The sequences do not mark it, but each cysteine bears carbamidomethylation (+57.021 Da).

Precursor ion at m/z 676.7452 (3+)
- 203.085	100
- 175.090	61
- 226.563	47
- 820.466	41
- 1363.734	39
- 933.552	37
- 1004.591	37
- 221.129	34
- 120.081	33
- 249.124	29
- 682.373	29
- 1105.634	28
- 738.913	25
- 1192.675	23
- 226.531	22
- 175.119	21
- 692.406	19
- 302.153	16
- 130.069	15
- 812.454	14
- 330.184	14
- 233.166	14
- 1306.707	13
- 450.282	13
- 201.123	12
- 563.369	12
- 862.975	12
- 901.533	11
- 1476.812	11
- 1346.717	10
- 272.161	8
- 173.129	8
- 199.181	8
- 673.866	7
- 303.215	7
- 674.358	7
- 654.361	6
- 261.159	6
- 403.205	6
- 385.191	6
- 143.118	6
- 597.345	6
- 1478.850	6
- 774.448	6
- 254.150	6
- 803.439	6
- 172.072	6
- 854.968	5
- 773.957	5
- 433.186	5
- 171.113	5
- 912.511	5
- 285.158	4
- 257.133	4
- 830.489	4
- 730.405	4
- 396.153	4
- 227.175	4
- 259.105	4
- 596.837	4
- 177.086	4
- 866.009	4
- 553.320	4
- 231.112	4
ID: LLAAIIATRPELLTTLYR
Match confidence: 90%
Modifications: none | Formula: C94H162N24O25 | Calculated monoisotopic mass: 2027.2143 Da | Mass error: -0.3 ppm | Backbone bonds with an ion: 6 of 17 | Measured neutral mass: 2027.214 Da | Order not shown by the fragments: I6-R9, P10-Y17
Fragment matches:
| m/z | ion |
|---|---|
| 175.119 | y1 |
| 1105.634 | y9 |
| 553.320 | y9^2+ |
| 773.957 | y13^2+ |
| 830.489 | y14^2+ |
| 866.009 | y15^2+ |
| 901.533 | y16^2+ |
| 227.175 | b2 |
| 199.181 | a2 |
Probably mixed in: MAVTFLGNSTAIQELFKR, charge 3, m/z 676.03; its peaks: b2 203.085, b3 302.153, y2 303.215, y3 450.282, y4 563.369, y5 692.406, y6 820.466, y7 933.552, y8 1004.591, y10 1192.675, y11 1306.707, y12 1363.734, y13 1476.812

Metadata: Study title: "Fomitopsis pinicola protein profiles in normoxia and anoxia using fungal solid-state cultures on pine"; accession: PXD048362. The sample under study is from Fomitopsis pinicola. Digestion was done with trypsin. The experiment used Orbitrap Exploris 480 as its mass spectrometer.